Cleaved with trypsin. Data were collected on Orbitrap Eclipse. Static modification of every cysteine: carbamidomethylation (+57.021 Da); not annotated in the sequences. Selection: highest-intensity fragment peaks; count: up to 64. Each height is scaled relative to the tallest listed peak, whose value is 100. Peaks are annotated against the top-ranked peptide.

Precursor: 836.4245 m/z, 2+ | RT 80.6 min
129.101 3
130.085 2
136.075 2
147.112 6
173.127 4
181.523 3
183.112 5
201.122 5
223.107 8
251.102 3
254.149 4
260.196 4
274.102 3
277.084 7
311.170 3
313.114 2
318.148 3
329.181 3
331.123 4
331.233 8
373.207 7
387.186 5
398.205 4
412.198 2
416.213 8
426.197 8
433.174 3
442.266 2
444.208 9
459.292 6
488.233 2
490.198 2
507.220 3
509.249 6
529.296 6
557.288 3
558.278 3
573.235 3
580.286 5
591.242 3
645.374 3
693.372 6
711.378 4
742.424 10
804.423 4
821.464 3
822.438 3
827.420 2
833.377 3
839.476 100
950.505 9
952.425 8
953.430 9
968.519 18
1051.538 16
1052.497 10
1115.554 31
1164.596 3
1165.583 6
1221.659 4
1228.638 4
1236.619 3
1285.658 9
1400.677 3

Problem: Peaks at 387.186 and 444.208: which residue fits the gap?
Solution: Peak-to-peak difference 57.022; matches glycine (G), residue mass 57.021.

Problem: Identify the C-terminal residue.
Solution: K, that is, lysine.

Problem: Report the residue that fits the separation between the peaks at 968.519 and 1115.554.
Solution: The separation is 147.035, consistent with methionine (M) with oxidation at residue mass 147.035.

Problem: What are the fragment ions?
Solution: 147.112 y1 +K, 260.196 y2 +L, 331.233 y3 +A, 459.292 y4 +Q, 645.374 y5 +W, 742.424 y6 +P, 839.476 y7 +P, 968.519 y8 +E, 1115.554 y9 +M[+15.9949], 558.278 y9++, 1228.638 y10 +I, 1285.658 y11 +G, 1400.677 y12 +D, 201.122 b2 +IS, 387.186 b4 +AD, 444.208 b5 +G, 557.288 b6 +I, 833.377 b8 +M[+15.9949]E, 129.101 y1-H2O, 130.085 y1-NH3, 442.266 y4-NH3, 822.438 y7-NH3, 950.505 y8-H2O, 1221.659 y11-CH4SO, 183.112 b2-H2O, 254.149 b3-H2O, 426.197 b5-H2O, 173.127 a2, 416.213 a5, 529.296 a6, 804.423 p-CH4SO++, 827.420 p-H2O++, 274.102 internal SAD, 277.084 internal M[+15.9949]E, 318.148 internal GIM[+15.9949], 331.123 internal SADG, 412.198 internal PWQ, 433.174 internal DGIM[+15.9949], 509.249 internal PPWQ, 580.286 internal PPWQA, 693.372 internal PPWQAL

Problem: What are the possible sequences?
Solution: {"ISADGIM[+15.9949]EPPWQALK": 0.99}

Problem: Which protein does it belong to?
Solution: AtTam37 zinc finger domain-containing protein (KIW84_056790, A0A9D4WZA6, Pisum sativum), residues 190 to 204.

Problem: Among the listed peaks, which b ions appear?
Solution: b2, b4, b5, b6 and b8.